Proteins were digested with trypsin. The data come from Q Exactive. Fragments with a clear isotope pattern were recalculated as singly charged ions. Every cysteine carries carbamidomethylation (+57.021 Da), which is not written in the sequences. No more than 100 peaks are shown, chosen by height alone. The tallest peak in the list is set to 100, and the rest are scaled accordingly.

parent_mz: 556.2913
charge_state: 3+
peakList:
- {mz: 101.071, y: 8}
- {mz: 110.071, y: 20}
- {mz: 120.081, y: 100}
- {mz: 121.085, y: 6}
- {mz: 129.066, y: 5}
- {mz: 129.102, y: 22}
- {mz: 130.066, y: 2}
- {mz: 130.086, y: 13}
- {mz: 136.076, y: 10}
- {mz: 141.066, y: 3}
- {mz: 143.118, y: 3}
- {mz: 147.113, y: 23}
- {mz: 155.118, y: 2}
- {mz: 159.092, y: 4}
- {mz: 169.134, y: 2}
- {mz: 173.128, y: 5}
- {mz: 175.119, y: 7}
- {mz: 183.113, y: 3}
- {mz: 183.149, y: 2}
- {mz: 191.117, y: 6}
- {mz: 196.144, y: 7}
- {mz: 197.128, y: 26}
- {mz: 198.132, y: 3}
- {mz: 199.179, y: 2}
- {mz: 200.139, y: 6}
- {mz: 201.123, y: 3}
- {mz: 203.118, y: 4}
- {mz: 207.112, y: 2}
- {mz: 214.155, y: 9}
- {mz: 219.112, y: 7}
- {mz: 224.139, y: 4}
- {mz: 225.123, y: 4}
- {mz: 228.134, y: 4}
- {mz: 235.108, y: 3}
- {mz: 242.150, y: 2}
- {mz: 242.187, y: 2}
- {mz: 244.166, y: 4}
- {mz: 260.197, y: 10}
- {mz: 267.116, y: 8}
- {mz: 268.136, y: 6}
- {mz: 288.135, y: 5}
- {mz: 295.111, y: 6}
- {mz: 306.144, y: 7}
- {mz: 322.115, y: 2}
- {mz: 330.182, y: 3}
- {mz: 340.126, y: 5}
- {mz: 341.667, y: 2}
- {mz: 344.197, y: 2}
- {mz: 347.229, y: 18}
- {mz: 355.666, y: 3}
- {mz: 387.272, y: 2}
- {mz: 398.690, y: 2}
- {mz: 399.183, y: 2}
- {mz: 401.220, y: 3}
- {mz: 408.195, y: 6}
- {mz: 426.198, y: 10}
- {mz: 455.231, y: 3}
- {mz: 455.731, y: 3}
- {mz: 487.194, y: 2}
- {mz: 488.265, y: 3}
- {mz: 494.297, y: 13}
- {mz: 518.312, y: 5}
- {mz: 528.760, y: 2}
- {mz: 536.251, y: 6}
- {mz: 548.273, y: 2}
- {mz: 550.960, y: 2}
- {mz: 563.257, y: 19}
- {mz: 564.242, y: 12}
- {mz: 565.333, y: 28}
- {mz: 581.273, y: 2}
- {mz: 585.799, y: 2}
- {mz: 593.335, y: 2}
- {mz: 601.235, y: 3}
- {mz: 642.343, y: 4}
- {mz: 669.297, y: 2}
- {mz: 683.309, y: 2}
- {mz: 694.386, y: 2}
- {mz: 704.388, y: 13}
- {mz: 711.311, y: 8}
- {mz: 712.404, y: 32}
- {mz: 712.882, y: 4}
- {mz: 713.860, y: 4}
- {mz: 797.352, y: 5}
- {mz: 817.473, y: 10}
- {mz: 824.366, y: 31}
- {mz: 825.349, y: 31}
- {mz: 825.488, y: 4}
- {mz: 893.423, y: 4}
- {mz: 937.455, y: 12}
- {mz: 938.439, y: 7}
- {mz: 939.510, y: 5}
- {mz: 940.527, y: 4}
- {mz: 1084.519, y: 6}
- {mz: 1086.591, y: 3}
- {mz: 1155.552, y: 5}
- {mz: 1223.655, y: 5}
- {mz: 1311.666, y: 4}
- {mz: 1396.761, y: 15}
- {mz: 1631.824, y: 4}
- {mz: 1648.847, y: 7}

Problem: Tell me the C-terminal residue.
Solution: It is lysine (K).

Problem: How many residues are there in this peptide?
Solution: The peptide has 14 residues.

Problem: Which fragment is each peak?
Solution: 147.113 = y1 +K, 260.197 = y2 +L, 347.229 = y3 +S, 494.297 = y4 +F, 565.333 = y5 +A, 712.404 = y6 +F, 825.488 = y7 +I, 1086.591 = y9 +FN, 1223.655 = y10 +H, 242.150 = b2 +QL, 581.273 = b5 +SDH, 129.102 = y1-18, 130.086 = y1-17, 242.187 = y2-18, 694.386 = y6-18, 224.139 = b2-18, 225.123 = b2-17, 426.198 = b4-18, 563.257 = b5-18, 564.242 = b5-17, 711.311 = b6-17, 355.666 = b6-18^2, 824.366 = b7-18, 825.349 = b7-17, 937.455 = b8-18, 938.439 = b8-17, 1084.519 = b9-18, 1155.552 = b10-18, 101.071 = a1, 214.155 = a2, 173.128 = int LS-28, 183.113 = int LS-18, 191.117 = int FA-28, 200.139 = int NI-28, 201.123 = int LS, 207.112 = int FS-28, 219.112 = int FA, 228.134 = int NI, 235.108 = int FS, 288.135 = int AFS-18, 306.144 = int AFS, 322.115 = int SDH-18, 340.126 = int SDH, 487.194 = int SDHF, 110.071 = H immonium, 120.081 = F immonium, 121.085 = F immonium iso1

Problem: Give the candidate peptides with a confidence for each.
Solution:
  QLSDHFNIFAFSLK (0.99)

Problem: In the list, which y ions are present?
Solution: y1, y2, y3, y4, y5, y6, y7, y9 and y10.

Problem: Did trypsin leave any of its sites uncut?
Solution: No, none.

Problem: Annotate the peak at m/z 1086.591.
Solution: m/z 1086.591 is y9: the last 9 residues (FNIFAFSLK), charge 1+.